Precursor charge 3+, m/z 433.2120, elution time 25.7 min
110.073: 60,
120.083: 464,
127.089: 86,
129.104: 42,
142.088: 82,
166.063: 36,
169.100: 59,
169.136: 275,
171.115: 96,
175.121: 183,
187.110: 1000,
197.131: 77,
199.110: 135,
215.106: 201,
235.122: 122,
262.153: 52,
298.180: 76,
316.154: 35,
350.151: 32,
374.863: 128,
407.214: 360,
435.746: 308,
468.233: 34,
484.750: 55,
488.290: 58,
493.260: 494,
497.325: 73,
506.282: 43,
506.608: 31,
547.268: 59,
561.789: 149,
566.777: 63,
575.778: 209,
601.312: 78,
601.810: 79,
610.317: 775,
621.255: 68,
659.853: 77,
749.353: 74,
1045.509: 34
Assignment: FGGTSVKDDESR, 0.99
Modified residues: none | Elemental formula: C53H84N16O22 | Monoisotopic mass: 1296.5946 Da | Backbone bonds with an ion: 7 of 11 | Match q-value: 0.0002 | Stretches of unproven order: G3-T4, S5-V6, D8-E10
Identified fragments:
110.073: 60 "n/a",
120.083: 464 "Imm-F",
127.089: 86 "n/a",
129.104: 42 "n/a",
142.088: 82 "n/a",
166.063: 36 "n/a",
169.100: 59 "n/a",
169.136: 275 "n/a",
171.115: 96 "n/a",
175.121: 183 "y1",
187.110: 1000 "n/a",
197.131: 77 "n/a",
199.110: 135 "n/a",
215.106: 201 "n/a",
235.122: 122 "n/a",
262.153: 52 "y2",
298.180: 76 "n/a",
316.154: 35 "n/a",
350.151: 32 "n/a",
374.863: 128 "n/a",
407.214: 360 "n/a",
435.746: 308 "n/a",
468.233: 34 "y8++",
484.750: 55 "n/a",
488.290: 58 "n/a",
493.260: 494 "n/a",
497.325: 73 "n/a",
506.282: 43 "n/a",
506.608: 31 "n/a",
547.268: 59 "y10++",
561.789: 149 "n/a",
566.777: 63 "y11-H2O++",
575.778: 209 "y11++",
601.312: 78 "n/a",
601.810: 79 "n/a",
610.317: 775 "n/a",
621.255: 68 "y5",
659.853: 77 "n/a",
749.353: 74 "y6",
1045.509: 34 "n/a"

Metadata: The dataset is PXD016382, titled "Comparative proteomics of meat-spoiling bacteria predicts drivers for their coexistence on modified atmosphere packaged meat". Proteolysis was carried out with trypsin. Acquisition: HCD on Q Exactive HF-X.